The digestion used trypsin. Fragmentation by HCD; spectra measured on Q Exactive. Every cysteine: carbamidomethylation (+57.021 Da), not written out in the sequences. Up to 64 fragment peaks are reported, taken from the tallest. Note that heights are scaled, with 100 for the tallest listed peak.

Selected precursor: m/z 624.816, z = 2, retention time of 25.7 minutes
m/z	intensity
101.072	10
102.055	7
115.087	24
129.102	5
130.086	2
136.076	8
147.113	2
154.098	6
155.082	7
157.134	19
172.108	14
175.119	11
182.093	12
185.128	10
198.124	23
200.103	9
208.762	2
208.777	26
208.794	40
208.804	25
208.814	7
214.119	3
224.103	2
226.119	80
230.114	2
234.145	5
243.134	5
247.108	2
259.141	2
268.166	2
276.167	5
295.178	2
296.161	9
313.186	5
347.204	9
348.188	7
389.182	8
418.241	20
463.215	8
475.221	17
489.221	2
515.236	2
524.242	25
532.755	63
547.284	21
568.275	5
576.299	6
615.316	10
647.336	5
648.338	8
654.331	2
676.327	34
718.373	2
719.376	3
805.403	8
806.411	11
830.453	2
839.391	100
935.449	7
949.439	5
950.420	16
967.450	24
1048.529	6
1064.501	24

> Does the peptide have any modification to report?
No modifications to list.

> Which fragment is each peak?
175.119: y1
276.167: y2
347.204: y3
418.241: y4
547.284: y5
676.327: y6
839.391: y7
967.450: y8
1064.501: y9
532.755: y9++
568.275: y10++
185.128: b2
259.141: y2-NH3
949.439: y8-H2O
950.420: y8-NH3
475.221: y8-H2O++
524.242: y9-NH3++
157.134: a2
198.124: int PQ-CO
226.119: int PQ
389.182: int PQY
101.072: imm(Q)
102.055: imm(E)
136.076: imm(Y)

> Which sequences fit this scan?
LAPQYEEAATR
Reliability: high, 99%

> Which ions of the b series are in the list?
b2.

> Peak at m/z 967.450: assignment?
m/z 967.450 is identified as y8, representing the last 8 residues (QYEEAATR), charge 1+.

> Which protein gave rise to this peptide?
Uncharacterized protein (BOX15_Mlig005470g1, A0A267GML3), residues 55 to 65; number of other genes with the same peptide: 1.

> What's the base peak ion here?
That's y7 at m/z 839.391, in other words the last 7 residues (YEEAATR), charge 1+.